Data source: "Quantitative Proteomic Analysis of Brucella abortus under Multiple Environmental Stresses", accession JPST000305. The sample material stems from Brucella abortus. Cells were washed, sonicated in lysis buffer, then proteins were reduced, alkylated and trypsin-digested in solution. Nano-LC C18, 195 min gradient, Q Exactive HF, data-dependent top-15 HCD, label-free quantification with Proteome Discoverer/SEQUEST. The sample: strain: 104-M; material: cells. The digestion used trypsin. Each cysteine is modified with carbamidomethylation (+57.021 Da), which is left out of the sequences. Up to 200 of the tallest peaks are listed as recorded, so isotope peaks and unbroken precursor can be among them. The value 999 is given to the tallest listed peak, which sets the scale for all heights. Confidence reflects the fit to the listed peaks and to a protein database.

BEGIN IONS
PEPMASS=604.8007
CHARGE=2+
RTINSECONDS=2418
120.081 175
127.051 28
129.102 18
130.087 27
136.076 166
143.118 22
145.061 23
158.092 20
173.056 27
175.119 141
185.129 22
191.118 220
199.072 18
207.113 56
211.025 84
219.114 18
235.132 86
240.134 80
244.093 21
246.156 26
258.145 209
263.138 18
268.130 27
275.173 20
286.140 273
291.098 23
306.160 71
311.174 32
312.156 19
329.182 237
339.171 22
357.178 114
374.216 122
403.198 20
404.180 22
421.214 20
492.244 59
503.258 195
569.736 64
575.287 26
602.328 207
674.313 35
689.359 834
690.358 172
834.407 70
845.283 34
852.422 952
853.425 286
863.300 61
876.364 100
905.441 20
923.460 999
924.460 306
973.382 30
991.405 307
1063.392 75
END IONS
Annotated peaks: [(175.119, "y1 +R"), (246.156, "y2 +A"), (374.216, "y3 +Q"), (503.258, "y4 +E"), (602.328, "y5 +V"), (689.359, "y6 +S"), (852.422, "y7 +Y"), (923.460, "y8 +A"), (173.056, "b2 +N(+0.98)G"), (286.140, "b3 +I"), (357.178, "b4 +A"), (158.092, "y1-17"), (834.407, "y7-18"), (905.441, "y8-18"), (268.130, "b3-18"), (339.171, "b4-18"), (145.061, "a2"), (258.145, "a3"), (329.182, "a4"), (185.129, "int(IA)"), (136.076, "imm(Y)"), (690.358, "y6 13C"), (853.425, "y7 13C"), (924.460, "y8 13C")]
Interpretation: N(+0.98)GIAYSVEQAR
Assignment confidence: very high, 98%
Mods: deamidation on N1
Theoretical neutral mass: 1207.5833 Da
Precursor error: +2.9 ppm
Observed mass: 1207.587 Da
Residues whose order the peaks leave open: N1-G2